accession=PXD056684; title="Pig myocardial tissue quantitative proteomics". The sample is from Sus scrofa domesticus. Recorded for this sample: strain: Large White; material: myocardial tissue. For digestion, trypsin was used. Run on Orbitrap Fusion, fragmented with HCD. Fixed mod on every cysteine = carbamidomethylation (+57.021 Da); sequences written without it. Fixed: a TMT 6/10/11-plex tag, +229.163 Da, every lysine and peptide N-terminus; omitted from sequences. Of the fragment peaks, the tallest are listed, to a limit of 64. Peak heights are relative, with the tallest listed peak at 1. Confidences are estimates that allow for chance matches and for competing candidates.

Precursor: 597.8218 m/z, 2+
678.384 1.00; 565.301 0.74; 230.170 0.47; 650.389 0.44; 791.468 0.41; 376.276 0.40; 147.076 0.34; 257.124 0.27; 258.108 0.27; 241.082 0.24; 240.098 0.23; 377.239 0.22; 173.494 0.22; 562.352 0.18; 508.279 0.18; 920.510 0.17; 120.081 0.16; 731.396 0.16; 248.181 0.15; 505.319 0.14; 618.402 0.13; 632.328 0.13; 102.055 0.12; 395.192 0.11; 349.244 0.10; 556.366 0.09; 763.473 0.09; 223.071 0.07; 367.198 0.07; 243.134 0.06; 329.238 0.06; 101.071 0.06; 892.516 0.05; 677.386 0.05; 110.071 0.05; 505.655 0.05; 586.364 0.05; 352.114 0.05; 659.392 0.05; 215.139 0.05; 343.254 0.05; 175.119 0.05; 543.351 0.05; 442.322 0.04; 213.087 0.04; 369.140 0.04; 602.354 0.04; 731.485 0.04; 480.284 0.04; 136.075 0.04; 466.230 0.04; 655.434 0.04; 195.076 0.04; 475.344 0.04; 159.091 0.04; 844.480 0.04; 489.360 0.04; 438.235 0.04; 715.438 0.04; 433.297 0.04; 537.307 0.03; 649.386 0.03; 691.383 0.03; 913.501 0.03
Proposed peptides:
#1 FMGLLEQQ	99%
Modified residues: only the fixed ones
Formula: C51[13C]4H88N11[15N]O15S
Theoretical neutral mass: 1193.6317 Da
Matched intensity: 60%
Bond coverage: 7 of 7
Order not fixed by the main ion series: none
Peak labels:
- b4, 678.384
- b3, 565.301
- tag ion, 230.170
- a4, 650.389
- b5, 791.468
- y1, 147.076
- y2-H2O, 257.124
- y2-NH3, 258.108
- b1, 377.239
- b2, 508.279
- b6, 920.510
- F immonium, 120.081
- E immonium, 102.055
- a1, 349.244
- a5, 763.473
- internal LE, 243.134
- Q immonium, 101.071
- a6, 892.516
- internal LE-CO, 215.139
- a2, 480.284
- a3, 537.307